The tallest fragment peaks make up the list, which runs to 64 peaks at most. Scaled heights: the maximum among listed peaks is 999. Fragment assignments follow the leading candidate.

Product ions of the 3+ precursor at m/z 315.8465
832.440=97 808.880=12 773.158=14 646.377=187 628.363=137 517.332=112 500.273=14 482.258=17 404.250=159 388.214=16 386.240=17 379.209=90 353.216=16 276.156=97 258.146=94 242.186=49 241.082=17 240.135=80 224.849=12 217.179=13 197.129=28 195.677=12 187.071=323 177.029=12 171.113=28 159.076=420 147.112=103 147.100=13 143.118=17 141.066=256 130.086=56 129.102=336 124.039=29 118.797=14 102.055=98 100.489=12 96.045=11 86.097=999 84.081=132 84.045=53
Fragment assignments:
* 147.112 = y1 +K
* 276.156 = y2 +E
* 404.250 = y3 +K
* 517.332 = y4 +I
* 646.377 = y5 +E
* 388.214 = y6++ +E
* 832.440 = y7 +G
* 171.113 = b2 +LG
* 129.102 = y1-H2O
* 130.086 = y1-NH3
* 258.146 = y2-H2O
* 386.240 = y3-H2O
* 628.363 = y5-H2O
* 379.209 = y6-H2O++
* 143.118 = a2
* 159.076 = internal-GE-CO
* 187.071 = internal-GE
* 242.186 = internal-IK
* 500.273 = internal-EEIK
* 84.045 = immonium E-H2O
* 84.081 = immonium K-NH3
* 86.097 = immonium L/I
* 102.055 = immonium E
Top hit: LGEEIKEK
Certainty: 0.99
Chemical formula: C41H72N10O15
Theoretical neutral mass: 944.5179 Da
Precursor error: -0.2 ppm
Backbone bonds with an ion: 7 of 7
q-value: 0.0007
Precursor neutral mass: 944.518 Da
Residues whose order the peaks leave open: none

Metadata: The sample was taken from Verticillium dahliae JR2. Experimental condition: strain: JR2; material: mycelium; medium: simulated xylem medium; time: 2 days; extract: GFP pull-down eluate. Proteolysis: trypsin. Acquisition instrument: Q Exactive HF. The software merged each recognised isotope cluster into one peak at charge 1.